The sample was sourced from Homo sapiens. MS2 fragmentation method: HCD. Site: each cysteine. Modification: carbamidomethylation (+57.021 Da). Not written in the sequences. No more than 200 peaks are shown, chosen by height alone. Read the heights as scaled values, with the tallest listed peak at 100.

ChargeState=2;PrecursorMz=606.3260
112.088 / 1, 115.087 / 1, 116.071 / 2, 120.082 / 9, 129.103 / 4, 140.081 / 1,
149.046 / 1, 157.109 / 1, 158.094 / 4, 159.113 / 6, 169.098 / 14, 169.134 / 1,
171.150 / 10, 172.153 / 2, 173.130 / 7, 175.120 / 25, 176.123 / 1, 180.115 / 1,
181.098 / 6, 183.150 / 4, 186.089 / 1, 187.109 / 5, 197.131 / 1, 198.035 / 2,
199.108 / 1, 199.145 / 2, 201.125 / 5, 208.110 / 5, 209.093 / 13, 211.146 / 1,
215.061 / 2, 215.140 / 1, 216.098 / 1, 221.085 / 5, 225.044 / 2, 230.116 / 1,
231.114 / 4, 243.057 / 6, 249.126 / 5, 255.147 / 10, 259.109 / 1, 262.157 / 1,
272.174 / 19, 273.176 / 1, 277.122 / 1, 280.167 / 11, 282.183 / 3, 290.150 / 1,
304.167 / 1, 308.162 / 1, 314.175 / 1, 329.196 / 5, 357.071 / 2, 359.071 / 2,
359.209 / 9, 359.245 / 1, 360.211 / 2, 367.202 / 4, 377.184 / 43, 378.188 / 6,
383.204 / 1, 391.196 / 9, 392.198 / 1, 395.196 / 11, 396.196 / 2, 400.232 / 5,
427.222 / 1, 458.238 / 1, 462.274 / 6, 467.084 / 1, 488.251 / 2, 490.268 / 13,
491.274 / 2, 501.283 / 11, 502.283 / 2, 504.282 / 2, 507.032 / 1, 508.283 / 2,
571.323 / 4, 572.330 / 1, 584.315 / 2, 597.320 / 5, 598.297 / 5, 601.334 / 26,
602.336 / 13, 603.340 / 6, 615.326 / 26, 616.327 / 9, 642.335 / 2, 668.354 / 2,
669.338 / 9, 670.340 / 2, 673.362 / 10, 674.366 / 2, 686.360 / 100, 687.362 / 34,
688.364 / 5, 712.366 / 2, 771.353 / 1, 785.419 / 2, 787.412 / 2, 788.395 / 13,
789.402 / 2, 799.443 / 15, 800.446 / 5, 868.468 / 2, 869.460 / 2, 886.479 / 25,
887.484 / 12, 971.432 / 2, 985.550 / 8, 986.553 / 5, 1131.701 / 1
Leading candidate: Q[Deamidated]PVSLANTQPR - near certain, 99%
Modified residues: deamidation on Q1
Elemental formula: C51H86N16O18
Theoretical neutral mass: 1210.6306 Da
Error: +5.6 ppm
Explained intensity: 58%
Bonds covered: 9 of 10
Marked peaks: y1 +R at 175.120 | y2 +P at 272.174 | y3 +Q at 400.232 | y4 +T at 501.283 | y5 +N at 615.326 | y5²⁺ at 308.162 | y6 +A at 686.360 | y7 +L at 799.443 | y8 +S at 886.479 | y9 +V at 985.550 | b6 at 597.320 | y1-H2O at 157.109 | y1-NH3 at 158.094 | y2-NH3 at 255.147 | y3-NH3 at 383.204 | y5-NH3 at 598.297 | y6-H2O at 668.354 | y6-NH3 at 669.338 | y8-H2O at 868.468 | y8-NH3 at 869.460 | b2-H2O at 209.093 | b4-H2O at 395.196 | b5-H2O at 508.283 | a2 at 199.108 | internal VS-CO at 159.113 | internal VS-H2O at 169.098 | internal PV-CO at 169.134 | internal SL-CO at 173.130 | internal AN at 186.089 | internal VS at 187.109 | internal PV at 197.131 | internal SL at 201.125 | internal NT at 216.098 | internal TQ at 230.116 | imm(R-NH3) at 112.088 | y1 M+1 at 176.123 | y2 M+1 at 273.176 | b4-H2O M+1 at 396.196 | y4 M+1 at 502.283 | y5 M+1 at 616.327 | y6-NH3 M+1 at 670.340 | y6 M+1 at 687.362 | y6 M+2 at 688.364 | y7 M+1 at 800.446 | y8 M+1 at 887.484 | y9 M+1 at 986.553